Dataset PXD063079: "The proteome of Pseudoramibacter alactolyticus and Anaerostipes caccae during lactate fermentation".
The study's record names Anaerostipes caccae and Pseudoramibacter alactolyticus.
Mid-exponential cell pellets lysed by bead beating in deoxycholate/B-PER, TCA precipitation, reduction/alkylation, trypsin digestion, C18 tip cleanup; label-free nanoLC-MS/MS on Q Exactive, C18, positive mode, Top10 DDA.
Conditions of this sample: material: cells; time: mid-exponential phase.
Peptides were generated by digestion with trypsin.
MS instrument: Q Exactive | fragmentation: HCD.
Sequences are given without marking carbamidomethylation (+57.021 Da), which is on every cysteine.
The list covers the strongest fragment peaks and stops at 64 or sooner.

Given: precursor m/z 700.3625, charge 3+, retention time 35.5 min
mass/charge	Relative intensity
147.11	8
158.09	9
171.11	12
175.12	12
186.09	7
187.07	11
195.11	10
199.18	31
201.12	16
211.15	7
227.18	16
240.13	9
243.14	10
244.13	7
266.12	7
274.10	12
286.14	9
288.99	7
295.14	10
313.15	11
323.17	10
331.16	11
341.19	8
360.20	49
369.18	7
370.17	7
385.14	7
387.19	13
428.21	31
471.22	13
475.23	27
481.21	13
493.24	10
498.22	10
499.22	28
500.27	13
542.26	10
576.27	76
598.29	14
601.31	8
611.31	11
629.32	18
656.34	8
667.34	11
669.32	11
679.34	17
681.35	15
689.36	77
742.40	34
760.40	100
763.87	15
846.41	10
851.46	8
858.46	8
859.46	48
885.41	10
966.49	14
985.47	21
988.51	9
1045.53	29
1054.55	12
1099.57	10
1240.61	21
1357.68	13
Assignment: ILSGELEPSQGEVAITDGQR
ID confidence: 98%
Modifications: none
Calculated monoisotopic mass: 2098.0542 Da
Protein match: ABC transporter, ATP-binding protein (ANACAC_03662, B0MJ57)
Protein positions: 46-65
Taxon: Anaerostipes caccae
Stretches of unproven order: S3-E5, L6-E7, P8-Q10, G18-Q19
Peak labels:
y1-NH3 158.09
internal VA 171.11
y1 175.12
internal QG 186.09
internal GE 187.07
a2 199.18
internal LS 201.12
b2 227.18
internal EL 243.14
internal SGE 274.10
internal GEV 286.14
internal PSQ-H2O 295.14
internal PSQ 313.15
y3 360.20
internal PSQG 370.17
internal LSGE 387.19
y4 475.23
internal PSQGE 499.22
b5 500.27
y5 576.27
y13^2 679.34
y6 689.36
b7 742.40
y7 760.40
y8 859.46
y9 988.51
y10 1045.53
b10 1054.55
b12 1240.61
y13 1357.68